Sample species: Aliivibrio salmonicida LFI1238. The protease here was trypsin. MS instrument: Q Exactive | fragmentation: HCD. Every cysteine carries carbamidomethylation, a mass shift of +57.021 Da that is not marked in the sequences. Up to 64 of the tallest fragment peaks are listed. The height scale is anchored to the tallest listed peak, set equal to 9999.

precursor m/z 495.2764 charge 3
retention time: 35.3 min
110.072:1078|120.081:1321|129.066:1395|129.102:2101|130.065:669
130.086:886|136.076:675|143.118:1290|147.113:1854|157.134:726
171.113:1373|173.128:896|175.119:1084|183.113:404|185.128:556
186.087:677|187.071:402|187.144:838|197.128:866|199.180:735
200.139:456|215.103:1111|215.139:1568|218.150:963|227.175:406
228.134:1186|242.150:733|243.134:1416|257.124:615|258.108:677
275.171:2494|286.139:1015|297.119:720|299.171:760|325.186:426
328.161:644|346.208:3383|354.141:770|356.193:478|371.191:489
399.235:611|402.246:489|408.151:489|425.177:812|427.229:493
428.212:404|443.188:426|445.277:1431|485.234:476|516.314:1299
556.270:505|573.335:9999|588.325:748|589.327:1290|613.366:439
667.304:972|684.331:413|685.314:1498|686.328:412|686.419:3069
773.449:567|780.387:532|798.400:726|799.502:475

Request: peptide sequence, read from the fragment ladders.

The precursor at m/z 495.2764, charge 3+, has a neutral mass of 1482.807 Da.

y series, C-terminal residue first, counted from water plus a proton (19.018):
y1 147.113: +128.095 = K
y2 218.150: +71.037 = A
y3 275.171: +57.021 = G
y4 346.208: +71.037 = A
y5 445.277: +99.069 = V
y6 516.314: +71.037 = A
y7 573.335: +57.021 = G
y8 686.419: +113.084 = L/I
y9 799.502: +113.083 = L/I
What is left from the last y ion to MH+: 684.31 = residues not identified by this step

b ladder as read from the N-terminus, with a proton (1.007) as the base:
b2 243.134: +242.127 = tentatively E + L/I, or K + N, order unknown
b4 428.212: +185.078 = tentatively A + N, or G + Q, order unknown
b5 485.234: +57.022 = G
b6 556.270: +71.036 = A
b7 685.314: +129.044 = a mass that would fit E
b8 798.400: +113.086 = L/I

Result: [242.127][185.078]GA[129.044]LLGAVAGAK, incomplete where a mass is shown. Each L may be isoleucine.

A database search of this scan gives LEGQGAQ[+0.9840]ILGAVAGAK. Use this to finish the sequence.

242.127 = LE (calculated 242.127)
185.078 = GQ (calculated 185.080)
129.044 = Q[+0.9840] (calculated 129.043)
Total: 1482.804 Da calculated, 1482.807 Da from the precursor.

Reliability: fairly confident, 95%
Labelled peaks: 573.335 [y7], 346.208 [y4], 686.419 [y8], 275.171 [y3], 129.102 [y1-H2O], 147.113 [y1], 215.139 [a2], 685.314 [b7], 445.277 [y5], 243.134 [b2], 129.066 [internal GA], 171.113 [internal LG], 516.314 [y6], 143.118 [internal LG-CO], 228.134 [internal GAV], 667.304 [b7-H2O], 218.150 [y2], 130.086 [y1-NH3], 299.171 [internal GAVA], 199.180 [internal IL-CO], 242.150 [internal LGA], 798.400 [b8], 186.087 [internal GQ], 258.108 [internal GAQ[+0.9840]], 257.124 [internal QGA], 780.387 [b8-H2O], 556.270 [b6], 371.191 [internal GAQ[+0.9840]I], 485.234 [b5], 799.502 [y9], 200.139 [y2-H2O], 227.175 [internal IL], 428.212 [b4], 187.071 [internal EG]